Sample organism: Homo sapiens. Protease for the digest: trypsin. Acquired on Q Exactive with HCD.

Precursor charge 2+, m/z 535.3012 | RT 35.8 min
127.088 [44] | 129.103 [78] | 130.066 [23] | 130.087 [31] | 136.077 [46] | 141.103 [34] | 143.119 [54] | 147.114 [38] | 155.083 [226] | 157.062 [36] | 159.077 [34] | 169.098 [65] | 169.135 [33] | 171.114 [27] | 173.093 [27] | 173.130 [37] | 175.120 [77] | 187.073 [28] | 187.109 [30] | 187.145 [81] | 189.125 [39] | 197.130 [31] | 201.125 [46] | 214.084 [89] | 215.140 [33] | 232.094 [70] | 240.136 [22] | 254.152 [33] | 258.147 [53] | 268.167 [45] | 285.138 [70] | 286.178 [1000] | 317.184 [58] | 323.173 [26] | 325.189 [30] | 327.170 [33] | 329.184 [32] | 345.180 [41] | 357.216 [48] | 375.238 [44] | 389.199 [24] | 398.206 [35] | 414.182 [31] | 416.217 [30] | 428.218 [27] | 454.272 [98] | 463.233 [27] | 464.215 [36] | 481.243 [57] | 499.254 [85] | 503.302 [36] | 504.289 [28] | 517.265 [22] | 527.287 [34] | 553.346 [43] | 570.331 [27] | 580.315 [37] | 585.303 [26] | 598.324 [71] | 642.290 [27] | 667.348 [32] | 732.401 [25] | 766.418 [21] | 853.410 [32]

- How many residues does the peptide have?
  The peptide has 12 residues.

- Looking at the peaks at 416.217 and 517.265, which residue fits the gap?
  Here the gap is 101.048, a match for threonine (T) with its residue mass of 101.048.

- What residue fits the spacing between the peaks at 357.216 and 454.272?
  The spacing of 97.056 matches proline (P), whose residue mass is 97.053.

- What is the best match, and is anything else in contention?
  SSGLATVPAPGL
Est. probability: 0.99

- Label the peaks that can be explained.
  127.088 internal PG-CO; 141.103 internal PA-CO; 155.083 internal PG; 157.062 b2-H2O; 169.098 internal PA; 169.135 internal VP-CO; 171.114 y2-H2O; 173.093 internal AT; 173.130 internal TV-CO; 189.125 y2; 197.130 internal VP; 201.125 internal TV; 214.084 b3-H2O; 232.094 b3; 240.136 internal SGL-H2O; 258.147 internal SGL; 268.167 y3-H2O; 286.178 y3; 317.184 a4; 323.173 internal PAPG; 327.170 b4-H2O; 329.184 internal SGLA; 345.180 b4; 357.216 y4; 398.206 b5-H2O; 416.217 b5; 454.272 y5; 499.254 b6-H2O; 517.265 b6; 598.324 b7-H2O; 766.418 b9-H2O

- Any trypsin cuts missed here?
  It has none.

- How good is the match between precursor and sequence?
  Theory gives m/z 535.2980; the error is then +5.9 ppm.

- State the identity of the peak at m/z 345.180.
  m/z 345.180: b4, the first 4 residues (SSGL), charge 1+.

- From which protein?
  Phakinin (BFSP2, Q13515), residues 90 to 101.